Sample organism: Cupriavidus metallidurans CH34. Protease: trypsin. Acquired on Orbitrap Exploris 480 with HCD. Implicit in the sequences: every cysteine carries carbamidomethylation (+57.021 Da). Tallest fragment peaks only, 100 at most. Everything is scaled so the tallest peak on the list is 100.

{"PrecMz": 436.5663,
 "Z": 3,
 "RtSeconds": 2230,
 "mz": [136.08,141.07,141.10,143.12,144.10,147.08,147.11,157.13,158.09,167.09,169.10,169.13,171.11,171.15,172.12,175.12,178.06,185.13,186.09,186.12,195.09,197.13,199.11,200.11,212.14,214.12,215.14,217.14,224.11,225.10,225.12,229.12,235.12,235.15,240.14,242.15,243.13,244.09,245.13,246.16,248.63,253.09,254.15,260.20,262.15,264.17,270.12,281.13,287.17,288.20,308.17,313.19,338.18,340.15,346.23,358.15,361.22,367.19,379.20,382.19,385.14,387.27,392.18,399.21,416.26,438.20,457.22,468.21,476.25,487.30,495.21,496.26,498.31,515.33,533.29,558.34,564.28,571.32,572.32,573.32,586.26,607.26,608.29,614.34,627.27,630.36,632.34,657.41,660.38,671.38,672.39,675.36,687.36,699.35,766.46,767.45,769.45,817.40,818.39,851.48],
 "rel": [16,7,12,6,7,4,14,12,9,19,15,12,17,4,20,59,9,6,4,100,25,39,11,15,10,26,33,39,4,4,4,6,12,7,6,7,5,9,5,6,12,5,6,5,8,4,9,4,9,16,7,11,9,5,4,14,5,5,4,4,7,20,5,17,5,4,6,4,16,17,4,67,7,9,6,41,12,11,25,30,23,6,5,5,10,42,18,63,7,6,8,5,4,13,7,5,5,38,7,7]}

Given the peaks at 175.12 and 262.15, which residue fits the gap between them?
A difference of 87.03 is observed; it matches serine (S), residue mass 87.03.

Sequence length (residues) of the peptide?
Number of residues: 11.

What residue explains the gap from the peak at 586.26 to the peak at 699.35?
Taking the difference yields 113.09, in agreement with leucine or isoleucine (L/I), residue mass 113.08.

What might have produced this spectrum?
GHYVEIIPHSR
Posterior probability: 99%
Lower-ranked matches: none close

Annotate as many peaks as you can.
175.12 y_1+, 262.15 y_2+, 399.21 y_3+, 200.11 y_3++, 496.26 y_4+, 248.63 y_4++, 851.48 y_7+, 195.09 b_2+, 358.15 b_3+, 457.22 b_4+, 586.26 b_5+, 699.35 b_6+, 158.09 y_1-NH3+, 245.13 y_2-NH3+, 382.19 y_3-NH3+, 167.09 a_2+, 392.18 int(YVE), 136.08 imm. Y

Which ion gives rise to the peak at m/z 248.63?
The signal at m/z 248.63 corresponds to y_4++, namely the last 4 residues (PHSR), charge 2+.

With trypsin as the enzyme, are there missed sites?
Missed cleavages: none.

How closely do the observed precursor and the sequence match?
Expected m/z 436.5667; deviation -0.9 ppm.

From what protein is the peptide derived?
Activator of Hsp90 ATPase homologue 1/2-like C-terminal domain-containing protein (Rmet_1798, Q1LME9), residues 89 to 99.